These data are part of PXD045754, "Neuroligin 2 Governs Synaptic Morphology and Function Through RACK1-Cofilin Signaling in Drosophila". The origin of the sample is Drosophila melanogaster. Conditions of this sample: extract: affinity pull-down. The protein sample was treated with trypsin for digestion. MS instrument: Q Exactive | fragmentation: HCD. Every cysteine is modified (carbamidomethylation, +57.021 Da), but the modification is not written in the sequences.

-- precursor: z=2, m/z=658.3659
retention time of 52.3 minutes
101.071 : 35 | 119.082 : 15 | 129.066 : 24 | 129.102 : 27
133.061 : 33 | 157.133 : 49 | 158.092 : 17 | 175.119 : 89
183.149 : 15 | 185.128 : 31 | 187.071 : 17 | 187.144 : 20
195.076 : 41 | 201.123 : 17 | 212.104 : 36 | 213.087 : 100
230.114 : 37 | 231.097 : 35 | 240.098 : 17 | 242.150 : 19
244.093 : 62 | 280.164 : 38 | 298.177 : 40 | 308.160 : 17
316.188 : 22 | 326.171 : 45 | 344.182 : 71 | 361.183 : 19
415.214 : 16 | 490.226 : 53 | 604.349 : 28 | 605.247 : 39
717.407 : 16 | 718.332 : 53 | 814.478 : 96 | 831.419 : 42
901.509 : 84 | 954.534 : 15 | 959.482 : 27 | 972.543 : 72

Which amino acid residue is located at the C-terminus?
Arginine (R).

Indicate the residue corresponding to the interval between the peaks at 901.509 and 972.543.
The gap is 71.034, which matches alanine (A), residue mass 71.037.

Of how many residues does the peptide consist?
13 residues.

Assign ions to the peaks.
{"y1 +R": 175.119, "y6": 604.349, "y8 +PL": 814.478, "y9 +S": 901.509, "y10 +A": 972.543, "b2 +[Acetyl]-ST": 231.097, "b3 +L": 344.182, "b4 +A": 415.214, "y1-NH3": 158.092, "y10-H2O": 954.534, "b2-H2O": 213.087, "b3-H2O": 326.171, "a3": 316.188, "internal-LA-CO": 157.133, "internal-LA": 185.128, "internal-LS": 201.123, "internal-IAG": 242.150, "internal-SPL-H2O": 280.164, "internal-SPL": 298.177}

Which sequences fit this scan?
[Acetyl]-STLASPLSIAGTR
Posterior probability: 99%
Further peaks fit a co-eluting peptide: GATQQILDEADR/2 at m/z 658.83, with b2 129.066, b3 230.114, y3 361.183, y4 490.226, y6 718.332, y7 831.419, y8 959.482